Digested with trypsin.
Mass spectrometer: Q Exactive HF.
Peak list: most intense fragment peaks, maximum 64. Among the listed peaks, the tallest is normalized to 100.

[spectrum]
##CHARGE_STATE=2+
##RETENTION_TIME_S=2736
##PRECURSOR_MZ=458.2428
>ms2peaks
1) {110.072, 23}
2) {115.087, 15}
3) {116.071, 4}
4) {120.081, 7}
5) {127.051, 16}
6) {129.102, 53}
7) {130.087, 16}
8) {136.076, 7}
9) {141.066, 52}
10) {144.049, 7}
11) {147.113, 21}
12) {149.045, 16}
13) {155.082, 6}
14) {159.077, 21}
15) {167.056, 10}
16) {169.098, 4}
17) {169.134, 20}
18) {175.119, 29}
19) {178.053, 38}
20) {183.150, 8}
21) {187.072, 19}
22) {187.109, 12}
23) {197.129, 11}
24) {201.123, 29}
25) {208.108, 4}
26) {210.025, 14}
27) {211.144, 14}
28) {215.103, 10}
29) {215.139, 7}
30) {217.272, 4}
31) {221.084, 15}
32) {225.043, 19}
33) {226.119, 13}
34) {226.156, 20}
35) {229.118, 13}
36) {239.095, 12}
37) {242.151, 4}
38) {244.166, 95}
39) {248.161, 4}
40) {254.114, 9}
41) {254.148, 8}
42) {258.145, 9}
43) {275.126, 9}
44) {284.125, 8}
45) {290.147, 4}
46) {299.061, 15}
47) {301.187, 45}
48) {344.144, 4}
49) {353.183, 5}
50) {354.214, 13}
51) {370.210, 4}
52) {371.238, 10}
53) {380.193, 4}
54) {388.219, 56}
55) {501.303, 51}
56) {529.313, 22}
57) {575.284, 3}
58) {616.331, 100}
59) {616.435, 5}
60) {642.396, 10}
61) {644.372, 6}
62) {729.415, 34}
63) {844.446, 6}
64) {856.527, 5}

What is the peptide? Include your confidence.
- ADIDISGPK [high, 99%]

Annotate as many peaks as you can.
129.10 = y1-H2O+ | 130.09 = y1-NH3+ | 147.11 = y1+ | 155.08 = int GP | 159.08 = a2+ | 187.07 = b2+ | 201.12 = int IS | 226.16 = y2-H2O+ | 229.12 = int DI | 242.15 = y5-H2O++ | 244.17 = y2+ | 258.15 = int ISG | 301.19 = y3+ | 344.14 = int DID | 370.21 = y4-H2O+ | 388.22 = y4+ | 501.30 = y5+ | 616.33 = y6+ | 729.42 = y7+ | 844.45 = y8+

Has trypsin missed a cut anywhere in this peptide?
None present.

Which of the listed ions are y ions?
y1, y2, y3, y4, y5, y6, y7 and y8.

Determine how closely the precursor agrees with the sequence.
Error +0.1 ppm vs. calculated m/z 458.2427.

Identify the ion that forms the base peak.
At m/z 616.331 the ion is y6+, which denotes the last 6 residues (DISGPK), charge 1+.